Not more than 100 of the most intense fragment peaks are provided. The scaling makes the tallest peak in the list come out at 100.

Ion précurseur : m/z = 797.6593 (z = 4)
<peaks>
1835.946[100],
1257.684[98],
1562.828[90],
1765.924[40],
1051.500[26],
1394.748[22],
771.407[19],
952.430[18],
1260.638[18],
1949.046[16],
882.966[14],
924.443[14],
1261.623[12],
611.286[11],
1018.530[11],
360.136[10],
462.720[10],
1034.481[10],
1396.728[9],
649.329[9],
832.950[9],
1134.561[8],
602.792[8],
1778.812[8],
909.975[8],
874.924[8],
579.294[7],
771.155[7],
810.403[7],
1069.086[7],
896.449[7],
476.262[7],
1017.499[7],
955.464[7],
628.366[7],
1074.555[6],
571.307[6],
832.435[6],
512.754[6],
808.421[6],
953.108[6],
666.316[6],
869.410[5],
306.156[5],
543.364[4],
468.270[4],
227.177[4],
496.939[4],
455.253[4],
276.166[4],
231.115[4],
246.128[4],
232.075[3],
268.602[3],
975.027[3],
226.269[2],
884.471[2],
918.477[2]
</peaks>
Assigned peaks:
649.329 → y6
1257.684 → y11
1394.748 → y12
1562.828 → y14
832.435 → y15++
882.966 → y16++
1835.946 → y17
918.477 → y17++
1949.046 → y18
975.027 → y18++
1018.530 → y19++
1069.086 → y20++
952.430 → b9
1051.500 → b10
909.975 → y17-NH3++
1034.481 → b10-NH3
611.286 → b12-H2O++
1261.623 → b24-NH3++
227.177 → LL internal
306.156 → PAH internal
Sequence: GTLEGHNGWVTSLATTPAHPD[Carbamidomethyl]LLLSGSRDK
Estimated confidence: outside chance, 35%
Runners-up: none close

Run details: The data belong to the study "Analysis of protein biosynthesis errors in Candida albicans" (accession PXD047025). Species of origin: Candida albicans. Recorded for this sample: strain: T0; genotype: wild type; material: cells; medium: YPD; time: exponential phase (OD 1.0-1.5). Proteins were subjected to digestion with trypsin. Instrument used: Q Exactive.